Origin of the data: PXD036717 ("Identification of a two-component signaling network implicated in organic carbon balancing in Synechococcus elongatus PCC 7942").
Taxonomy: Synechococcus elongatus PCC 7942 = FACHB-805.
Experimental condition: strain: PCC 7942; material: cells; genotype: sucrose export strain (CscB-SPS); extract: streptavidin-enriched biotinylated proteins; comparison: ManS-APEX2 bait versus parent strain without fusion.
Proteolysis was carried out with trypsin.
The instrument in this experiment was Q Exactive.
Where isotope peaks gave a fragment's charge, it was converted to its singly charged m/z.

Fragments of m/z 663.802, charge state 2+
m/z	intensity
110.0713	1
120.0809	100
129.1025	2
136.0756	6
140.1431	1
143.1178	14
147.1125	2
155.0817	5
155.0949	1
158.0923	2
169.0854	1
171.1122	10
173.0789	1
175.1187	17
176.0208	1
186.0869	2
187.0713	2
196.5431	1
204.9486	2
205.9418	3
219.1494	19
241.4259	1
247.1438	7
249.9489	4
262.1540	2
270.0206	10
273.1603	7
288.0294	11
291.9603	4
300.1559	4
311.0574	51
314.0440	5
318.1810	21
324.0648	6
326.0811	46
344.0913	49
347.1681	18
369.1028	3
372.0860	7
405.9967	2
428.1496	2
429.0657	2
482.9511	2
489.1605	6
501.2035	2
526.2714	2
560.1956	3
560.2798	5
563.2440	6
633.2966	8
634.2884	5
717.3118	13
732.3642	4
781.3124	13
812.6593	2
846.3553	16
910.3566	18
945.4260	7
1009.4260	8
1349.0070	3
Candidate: GLFVEAM(ox)TDGDR - secure, 98%
Molecular formula: C55H87N15O21S
Explained intensity: 46%
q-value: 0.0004
Precursor neutral mass: 1325.589 Da
Residues the ladder does not order: G1-L2, A6-M7, T8-D9, G10-D11
Peak identities:
imm. F: 120.0809
a2: 143.1178
y1-NH3: 158.0923
b2: 171.1122
y1: 175.1187
VEA internal: 300.1559
b3: 318.1810
y3: 347.1681
y5: 563.2440
y7-CH4SO: 717.3118
y7: 781.3124
y8-CH4SO: 846.3553
y8: 910.3566
y9-CH4SO: 945.4260
y9: 1009.4260